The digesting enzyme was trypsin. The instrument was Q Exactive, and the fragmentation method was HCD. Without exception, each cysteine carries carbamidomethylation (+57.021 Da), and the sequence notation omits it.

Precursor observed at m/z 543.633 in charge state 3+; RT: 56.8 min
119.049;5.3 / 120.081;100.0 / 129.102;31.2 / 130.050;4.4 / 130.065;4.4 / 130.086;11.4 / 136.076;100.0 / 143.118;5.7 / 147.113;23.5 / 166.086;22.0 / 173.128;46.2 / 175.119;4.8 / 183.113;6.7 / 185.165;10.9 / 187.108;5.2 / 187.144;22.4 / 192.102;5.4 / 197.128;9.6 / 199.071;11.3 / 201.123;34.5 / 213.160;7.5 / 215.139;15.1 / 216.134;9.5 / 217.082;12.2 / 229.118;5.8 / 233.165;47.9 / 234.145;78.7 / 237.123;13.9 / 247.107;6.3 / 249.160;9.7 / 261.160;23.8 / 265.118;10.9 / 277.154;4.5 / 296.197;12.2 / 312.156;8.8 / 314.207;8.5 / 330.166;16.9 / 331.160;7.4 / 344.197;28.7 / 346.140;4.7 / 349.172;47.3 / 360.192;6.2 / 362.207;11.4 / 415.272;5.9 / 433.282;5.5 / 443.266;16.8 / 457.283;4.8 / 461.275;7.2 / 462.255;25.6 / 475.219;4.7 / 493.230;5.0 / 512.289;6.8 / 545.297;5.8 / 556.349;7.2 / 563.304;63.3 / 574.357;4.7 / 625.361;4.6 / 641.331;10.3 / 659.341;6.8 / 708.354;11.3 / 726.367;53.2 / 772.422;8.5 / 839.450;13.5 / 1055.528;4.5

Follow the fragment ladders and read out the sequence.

Precursor m/z 543.633 at 3+ works out to 1627.877 Da neutral mass.

Reading from the C-terminal end, the y series starts at water plus a proton (19.018):
y1 147.113: +128.095 = K
y2 234.145: +87.032 = S
y3 349.172: +115.027 = D
y4 462.255: +113.083 = L/I
y5 563.304: +101.049 = T
y6 726.367: +163.063 = Y
y7 839.450: +113.083 = L/I
y9 1055.528: +216.078 = a gap that may be D + T, or E + S (this step gives no order)
What is left from the last y ion to MH+: 573.36 = an unresolved gap

The b ions, taken from the N-terminus, build up from a proton (1.007):
b2 261.160: +260.153 = a gap that may be F + L/I (this step gives no order)
b3 362.207: +101.047 = T
b4 461.275: +99.068 = V
b5 574.357: +113.082 = L/I

The steps fix [260.153 Da]TVL[216.078 Da]LYTLDSK, where a mass stands for residues that they leave open. L is written for L/I.

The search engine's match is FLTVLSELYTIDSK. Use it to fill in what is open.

260.153: FL, 260.152 by calculation
216.078: SE, 216.075 by calculation
Peptide mass: 1627.871 Da (calculated).

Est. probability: 99%
Marked peaks:
m/z 120.081: Imm-F
m/z 129.102: y1-H2O
m/z 130.086: y1-NH3
m/z 136.076: Imm-Y
m/z 147.113: y1
m/z 166.086: y3-H2O^2+
m/z 173.128: internal-TV-CO
m/z 183.113: internal-TV-H2O
m/z 185.165: internal-VL-CO
m/z 187.144: internal-LT-CO
m/z 197.128: internal-LT-H2O
m/z 199.071: internal-SE-H2O
m/z 201.123: internal-TV
m/z 213.160: internal-VL
m/z 215.139: internal-LT
m/z 216.134: y2-H2O
m/z 217.082: internal-SE
m/z 229.118: internal-ID
m/z 233.165: a2
m/z 234.145: y2
m/z 237.123: internal-YT-CO
m/z 247.107: internal-YT-H2O
m/z 249.160: internal-LY-CO
m/z 261.160: b2
m/z 265.118: internal-YT
m/z 277.154: internal-LY
m/z 296.197: internal-LTV-H2O
m/z 312.156: internal-LSE-H2O
m/z 314.207: internal-LTV
m/z 330.166: internal-LSE
m/z 331.160: y3-H2O
m/z 344.197: b3-H2O
m/z 349.172: y3
m/z 362.207: b3
m/z 433.282: a4
m/z 443.266: b4-H2O
m/z 461.275: b4
m/z 462.255: y4
m/z 493.230: internal-SELY
m/z 545.297: y5-H2O
m/z 556.349: b5-H2O
m/z 563.304: y5
m/z 574.357: b5
m/z 708.354: y6-H2O
m/z 726.367: y6
m/z 772.422: b7-H2O
m/z 839.450: y7
m/z 1055.528: y9